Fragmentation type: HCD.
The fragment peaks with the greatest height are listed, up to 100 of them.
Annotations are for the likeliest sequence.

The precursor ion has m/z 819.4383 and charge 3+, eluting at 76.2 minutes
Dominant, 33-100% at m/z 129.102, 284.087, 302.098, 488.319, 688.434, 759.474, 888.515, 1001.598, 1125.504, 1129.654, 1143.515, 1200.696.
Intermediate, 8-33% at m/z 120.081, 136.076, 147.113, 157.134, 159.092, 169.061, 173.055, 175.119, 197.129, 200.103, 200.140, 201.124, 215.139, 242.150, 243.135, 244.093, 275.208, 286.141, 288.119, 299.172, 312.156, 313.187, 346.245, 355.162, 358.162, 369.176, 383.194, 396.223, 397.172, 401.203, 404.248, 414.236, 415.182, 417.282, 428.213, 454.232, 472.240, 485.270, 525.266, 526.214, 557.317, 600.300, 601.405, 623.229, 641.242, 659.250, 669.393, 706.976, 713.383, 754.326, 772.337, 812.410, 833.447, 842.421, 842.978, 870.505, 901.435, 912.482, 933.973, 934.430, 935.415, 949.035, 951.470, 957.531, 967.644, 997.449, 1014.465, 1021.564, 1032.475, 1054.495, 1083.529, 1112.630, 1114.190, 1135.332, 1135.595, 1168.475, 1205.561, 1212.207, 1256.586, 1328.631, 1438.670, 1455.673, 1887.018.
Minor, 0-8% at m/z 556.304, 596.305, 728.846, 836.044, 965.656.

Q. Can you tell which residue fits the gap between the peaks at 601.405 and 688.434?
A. A difference of 87.029 is observed; it matches serine (S), residue mass 87.032.

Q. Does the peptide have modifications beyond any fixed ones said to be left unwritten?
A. Negative.

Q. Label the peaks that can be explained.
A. 147.113: y1 | 275.208: y2 | 346.245: y3 | 417.282: y4 | 488.319: y5 | 601.405: y6 | 688.434: y7 | 759.474: y8 | 888.515: y9 | 1001.598: y10 | 1129.654: y11 | 1200.696: y12 | 842.978: y16²⁺ | 1021.564: y19²⁺ | 302.098: b3 | 415.182: b4 | 659.250: b6 | 772.337: b7 | 1143.515: b10 | 1256.586: b11 | 129.102: y1-H2O | 870.505: y9-H2O | 1112.630: y11-NH3 | 169.061: b2-H2O | 284.087: b3-H2O | 397.172: b4-H2O | 526.214: b5-H2O | 641.242: b6-H2O | 754.326: b7-H2O | 997.449: b9-H2O | 1125.504: b10-H2O | 1438.670: b13-NH3 | 173.055: int. GD | 200.103: int. AQ | 200.140: int. AK | 201.124: int. SL | 215.139: int. LE-CO | 242.150: int. QI | 243.135: int. LE | 244.093: int. DQ | 286.141: int. GDL | 288.119: int. EAS | 313.187: int. QIA | 358.162: int. DLE | 401.203: int. LEAS | 428.213: int. DQIA | 472.240: int. DLKD | 485.270: int. LKDQ

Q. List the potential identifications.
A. EGDLEDLKDQIAQLEASLAAAKK, 0.99

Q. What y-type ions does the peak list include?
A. y1, y2, y3, y4, y5, y6, y7, y8, y9, y10, y11, y12, y16 and y19.

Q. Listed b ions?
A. b3, b4, b6, b7, b10 and b11.

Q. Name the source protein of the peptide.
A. Lamin-B1 (LMNB1, P20700), residues 160 to 182.